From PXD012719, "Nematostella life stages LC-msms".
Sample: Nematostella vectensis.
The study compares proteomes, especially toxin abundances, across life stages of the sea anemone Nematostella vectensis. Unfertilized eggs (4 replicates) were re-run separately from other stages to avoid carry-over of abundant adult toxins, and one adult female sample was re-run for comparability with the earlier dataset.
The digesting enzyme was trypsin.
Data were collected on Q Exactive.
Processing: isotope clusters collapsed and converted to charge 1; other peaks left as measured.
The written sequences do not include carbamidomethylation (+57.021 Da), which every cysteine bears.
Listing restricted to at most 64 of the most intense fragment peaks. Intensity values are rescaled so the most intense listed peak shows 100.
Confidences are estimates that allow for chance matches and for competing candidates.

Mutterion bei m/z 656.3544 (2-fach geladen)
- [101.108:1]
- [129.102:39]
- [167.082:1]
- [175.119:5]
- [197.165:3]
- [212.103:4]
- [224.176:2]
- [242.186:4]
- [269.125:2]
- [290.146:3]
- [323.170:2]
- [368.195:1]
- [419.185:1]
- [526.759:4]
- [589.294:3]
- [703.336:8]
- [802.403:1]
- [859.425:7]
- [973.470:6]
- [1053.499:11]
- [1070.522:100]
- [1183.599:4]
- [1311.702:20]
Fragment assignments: 101.108 -> a1, 175.119 -> y1, 212.103 -> int. PN, 224.176 -> b2-H2O, 242.186 -> b2, 269.125 -> int. PNG, 290.146 -> y2, 368.195 -> int. PNGV, 419.185 -> y3, 526.759 -> y10-H2O++, 589.294 -> y5, 703.336 -> y6, 802.403 -> y7, 859.425 -> y8, 973.470 -> y9, 1053.499 -> y10-NH3, 1070.522 -> y10, 1183.599 -> y11, 1311.702 -> p
Match: KIPNGVNGIEDR
Assignment confidence: very strong, 99%
Molecular formula: C55H94N18O19; Calculated mass: 1310.6943 Da; Share of listed intensity explained: 81%; Cleavages seen: 10 of 11; Observed mass: 1310.694 Da; Stretches of unproven order: G8-I9